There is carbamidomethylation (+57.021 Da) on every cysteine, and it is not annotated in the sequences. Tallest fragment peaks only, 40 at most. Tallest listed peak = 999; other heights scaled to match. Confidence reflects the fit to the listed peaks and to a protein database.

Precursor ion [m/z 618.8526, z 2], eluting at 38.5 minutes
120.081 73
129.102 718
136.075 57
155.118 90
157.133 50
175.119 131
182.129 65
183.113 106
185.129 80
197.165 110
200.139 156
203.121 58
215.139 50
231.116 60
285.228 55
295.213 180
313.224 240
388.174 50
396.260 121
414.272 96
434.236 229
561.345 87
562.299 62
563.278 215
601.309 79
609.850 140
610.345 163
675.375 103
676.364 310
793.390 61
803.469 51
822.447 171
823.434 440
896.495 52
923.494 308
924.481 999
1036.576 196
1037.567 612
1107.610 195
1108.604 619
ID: KAITFLQ(+0.98)SATR (confident)
Modified residues: deamidation on Q7
Formula: C55H93N15O17
Mass error: +2.6 ppm
Intensity explained: 69%
Cleavages seen: 8 of 10
From protein: Replication factor C subunit 4 (RFC4, P35249)
Taxon: Homo sapiens
Stretches of unproven order: S8-T10
Ions assigned: 924.481: y8, 1108.604: y10, 1037.567: y9, 823.434: y7, 676.364: y6, 313.224: b3, 434.236: y4, 563.278: y5, 295.213: b3-H2O, 610.345: precursor-NH3++, 200.139: b2, 609.850: precursor-H2O++, 175.119: y1, 396.260: b4-H2O, 183.113: b2-NH3, 414.272: b4, 561.345: b5, 185.129: AI internal, 120.081: immonium F, 182.129: b2-H2O, 285.228: a3, 803.469: b7, 215.139: IT internal, 157.133: AI-CO internal

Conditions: The biological source of the sample is Homo sapiens. The digestion used trypsin. The experiment used HCD for fragmentation.